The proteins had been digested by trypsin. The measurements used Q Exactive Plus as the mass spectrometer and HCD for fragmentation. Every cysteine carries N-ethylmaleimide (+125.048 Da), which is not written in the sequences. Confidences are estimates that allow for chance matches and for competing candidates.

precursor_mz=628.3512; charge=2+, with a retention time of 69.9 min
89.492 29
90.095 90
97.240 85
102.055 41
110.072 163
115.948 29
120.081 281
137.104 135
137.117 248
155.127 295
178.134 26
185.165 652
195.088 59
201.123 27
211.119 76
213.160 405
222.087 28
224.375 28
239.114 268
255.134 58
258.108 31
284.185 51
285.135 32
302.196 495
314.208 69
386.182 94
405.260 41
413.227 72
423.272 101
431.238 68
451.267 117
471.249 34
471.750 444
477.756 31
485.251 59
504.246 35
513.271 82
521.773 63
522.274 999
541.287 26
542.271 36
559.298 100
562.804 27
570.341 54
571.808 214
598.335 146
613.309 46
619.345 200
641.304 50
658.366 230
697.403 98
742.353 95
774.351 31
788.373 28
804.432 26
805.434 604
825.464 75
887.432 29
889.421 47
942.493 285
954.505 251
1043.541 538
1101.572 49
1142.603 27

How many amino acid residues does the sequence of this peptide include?
Residues: 10.

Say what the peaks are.
102.055 imm E, 110.072 imm H, 120.081 imm F, 137.117 y1-H2O, 155.127 y1, 185.165 a2, 201.123 int VT, 211.119 int TH-CO, 213.160 b2, 239.114 int TH, 258.108 int QE, 284.185 y2-H2O, 285.135 int HF, 302.196 y2, 314.208 b3, 386.182 int THF, 413.227 y3-H2O, 423.272 a4, 431.238 y3, 451.267 b4, 471.750 y7(2+), 477.756 b8(2+), 485.251 int VTHF, 504.246 int FVQE, 513.271 y8-H2O(2+), 522.274 y8(2+), 541.287 y4-H2O, 542.271 y4-NH3, 559.298 y4, 562.804 y9-H2O(2+), 570.341 a5, 571.808 y9(2+), 598.335 b5, 619.345 precursor-H2O(2+), 658.366 y5, 697.403 b6, 805.434 y6, 825.464 b7, 942.493 y7, 954.505 b8, 1043.541 y8, 1101.572 b9, 1142.603 y9

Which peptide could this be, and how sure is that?
LVTHFVQEFK(+8) (99%)

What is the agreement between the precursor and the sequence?
The deviation from the calculated m/z of 628.3499 is +2.1 ppm.

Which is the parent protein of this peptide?
Heat shock 70 kDa protein cognate 4 (Hsc70-4, P11147), residues 237 to 246.

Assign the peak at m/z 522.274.
The peak at m/z 522.274 is assigned to y8(2+), which represents the last 8 residues (THFVQEFK), charge 2+.